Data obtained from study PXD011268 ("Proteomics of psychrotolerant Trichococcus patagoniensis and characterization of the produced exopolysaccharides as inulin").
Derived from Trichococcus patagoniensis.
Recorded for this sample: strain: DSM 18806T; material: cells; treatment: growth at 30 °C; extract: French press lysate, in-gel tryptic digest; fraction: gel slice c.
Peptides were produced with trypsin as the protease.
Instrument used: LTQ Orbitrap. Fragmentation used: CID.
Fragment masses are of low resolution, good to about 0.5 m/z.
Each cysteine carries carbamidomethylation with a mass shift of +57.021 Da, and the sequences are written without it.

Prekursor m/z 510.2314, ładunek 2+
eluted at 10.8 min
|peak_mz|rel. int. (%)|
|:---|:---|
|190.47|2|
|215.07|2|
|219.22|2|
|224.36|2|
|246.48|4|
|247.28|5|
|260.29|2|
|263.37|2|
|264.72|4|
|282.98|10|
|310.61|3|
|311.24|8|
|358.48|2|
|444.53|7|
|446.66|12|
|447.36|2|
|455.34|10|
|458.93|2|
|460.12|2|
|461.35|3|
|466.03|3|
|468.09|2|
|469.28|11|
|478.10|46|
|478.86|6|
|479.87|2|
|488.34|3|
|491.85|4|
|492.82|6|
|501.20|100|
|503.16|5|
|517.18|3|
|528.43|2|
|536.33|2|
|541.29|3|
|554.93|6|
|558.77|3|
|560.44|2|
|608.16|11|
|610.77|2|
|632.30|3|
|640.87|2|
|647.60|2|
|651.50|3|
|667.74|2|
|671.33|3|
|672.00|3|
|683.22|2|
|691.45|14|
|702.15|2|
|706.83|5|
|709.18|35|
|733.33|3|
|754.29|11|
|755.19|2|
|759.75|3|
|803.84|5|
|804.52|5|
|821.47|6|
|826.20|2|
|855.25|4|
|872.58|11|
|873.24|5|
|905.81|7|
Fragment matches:
- y2, 260.29
- y5, 608.16
- y6, 709.18
- y7, 872.58
- b7, 873.24
- y6-H2O, 691.45
- a2, 282.98
- precursor-H2O++, 501.20
Top hit: M[Oxidation]YTM[Oxidation]SNIK
Est. probability: 99%
Alternative assignments: none
Precursor mass error: +1.9 ppm
Backbone bonds with an ion: 5 of 7
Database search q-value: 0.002
Protein match: Helix-turn-helix protein (C8U37_104135, A0A2T5INV2)
Neutral mass: 1018.448 Da